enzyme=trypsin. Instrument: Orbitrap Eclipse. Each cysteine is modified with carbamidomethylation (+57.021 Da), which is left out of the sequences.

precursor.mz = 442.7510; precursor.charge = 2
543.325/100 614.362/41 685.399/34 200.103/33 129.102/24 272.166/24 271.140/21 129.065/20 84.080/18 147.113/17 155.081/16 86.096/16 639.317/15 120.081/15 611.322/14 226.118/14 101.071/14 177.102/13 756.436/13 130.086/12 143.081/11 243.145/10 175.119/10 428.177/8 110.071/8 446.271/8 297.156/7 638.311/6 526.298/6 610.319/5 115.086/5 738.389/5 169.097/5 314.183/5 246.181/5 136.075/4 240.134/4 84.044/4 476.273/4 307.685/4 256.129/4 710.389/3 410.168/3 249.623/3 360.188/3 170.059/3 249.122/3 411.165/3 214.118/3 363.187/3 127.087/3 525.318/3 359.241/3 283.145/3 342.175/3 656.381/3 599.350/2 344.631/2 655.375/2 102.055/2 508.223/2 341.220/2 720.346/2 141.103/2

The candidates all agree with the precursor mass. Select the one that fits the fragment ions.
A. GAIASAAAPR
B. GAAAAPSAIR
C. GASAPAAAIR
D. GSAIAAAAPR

B, which is GAAAAPSAIR. The counts of b and y ions that match are 5 for A, 14 for B, 5 for C and 3 for D.

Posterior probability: 99%
Labelled peaks: y5 = 543.33, y6 = 614.36, y7 = 685.40, b3 = 200.10, y5^2+ = 272.17, b4 = 271.14, b2 = 129.07, imm(L/I) = 86.10, a2 = 101.07, y8 = 756.44, internal AA = 143.08, a4 = 243.15, y1 = 175.12, y4 = 446.27, y5-17 = 526.30, internal AA-28 = 115.09, internal AP = 169.10, a5 = 314.18, internal AAP = 240.13, y6^2+ = 307.69, internal APS = 256.13, b9 = 710.39, internal AAA = 214.12, y5-18 = 525.32, y3 = 359.24, b5 = 342.18, internal AP-28 = 141.10